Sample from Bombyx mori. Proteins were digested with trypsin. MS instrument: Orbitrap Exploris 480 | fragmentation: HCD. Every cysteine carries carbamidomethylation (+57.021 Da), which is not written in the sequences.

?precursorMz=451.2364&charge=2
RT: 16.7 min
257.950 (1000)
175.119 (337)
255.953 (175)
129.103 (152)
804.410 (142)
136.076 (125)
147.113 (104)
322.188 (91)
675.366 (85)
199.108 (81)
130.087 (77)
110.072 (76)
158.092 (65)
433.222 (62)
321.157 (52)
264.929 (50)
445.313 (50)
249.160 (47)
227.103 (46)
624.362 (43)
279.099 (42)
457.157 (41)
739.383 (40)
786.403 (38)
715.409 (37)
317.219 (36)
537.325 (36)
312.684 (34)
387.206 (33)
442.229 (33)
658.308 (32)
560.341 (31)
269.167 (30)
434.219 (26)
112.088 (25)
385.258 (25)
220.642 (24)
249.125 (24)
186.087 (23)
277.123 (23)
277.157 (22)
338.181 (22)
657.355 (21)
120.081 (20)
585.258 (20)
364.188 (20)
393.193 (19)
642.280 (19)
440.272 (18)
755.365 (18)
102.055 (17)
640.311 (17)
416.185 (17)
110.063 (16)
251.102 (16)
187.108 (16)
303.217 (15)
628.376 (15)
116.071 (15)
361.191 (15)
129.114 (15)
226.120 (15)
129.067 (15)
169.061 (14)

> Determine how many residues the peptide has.
A total of 8 residues.

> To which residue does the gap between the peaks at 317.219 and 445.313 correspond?
Taking the difference yields 128.094, in agreement with lysine (K), residue mass 128.095.

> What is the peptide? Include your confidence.
PEDDKGLK - 0.99

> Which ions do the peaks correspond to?
129.103 y1-H2O; 804.410 y7; 147.113 y1; 675.366 y6; 199.108 a2; 130.087 y1-NH3; 445.313 y4; 227.103 b2; 457.157 b4; 786.403 y7-H2O; 317.219 y3; 442.229 prec-H2O++; 560.341 y5; 657.355 y6-H2O; 585.258 b5; 642.280 b6; 755.365 b7; 102.055 immonium E

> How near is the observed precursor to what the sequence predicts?
That is an error of +3.3 ppm, since the calculated m/z is 451.2349.

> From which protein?
Calreticulin (crt, Q7Z1E6), residues 60 to 67.